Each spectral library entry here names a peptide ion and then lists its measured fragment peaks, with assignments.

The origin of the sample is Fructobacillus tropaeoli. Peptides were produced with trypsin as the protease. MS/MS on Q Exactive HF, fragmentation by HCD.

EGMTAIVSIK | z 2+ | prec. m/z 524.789
[104.053,100] (immonium M)
[347.229,49] (y3)
[86.097,48] (immonium L/I)
[147.113,45] (y1)
[383.139,45]
[56.050,42]
[446.297,41] (y4)
[559.383,35] (y5)
[630.419,34] (y6)
[187.071,29] (b2)
[300.101,29] (b3-H2O)
[454.175,24]
[102.055,21] (a1)
[401.148,21] (b4-H2O)
[74.061,20] (immonium T)
[169.061,19] (b2-H2O)
[84.045,17] (immonium E-H2O)
[731.465,17] (y7)
[129.102,16] (y1-H2O)
[260.196,13] (y2)
[120.081,12]
[130.086,12] (y1-NH3)
[205.100,11] (int. MT-CO)
[282.182,10] (int. IVS-H2O)
[173.092,10] (int. TA)
[426.180,10]
[353.216,10]
[303.748,9]
[145.097,9] (int. TA-CO)
[84.081,9] (immonium K-NH3)
[472.184,9] (b5-H2O)
[224.102,8]
[286.175,8] (int. TAI)
[300.190,7] (int. IVS)
[215.085,7] (int. MT-H2O)
[72.081,7] (immonium V)
[113.071,6]
[141.066,6]
[159.076,6] (a2)
[233.095,6] (int. MT)
Estimated confidence: very high, 99%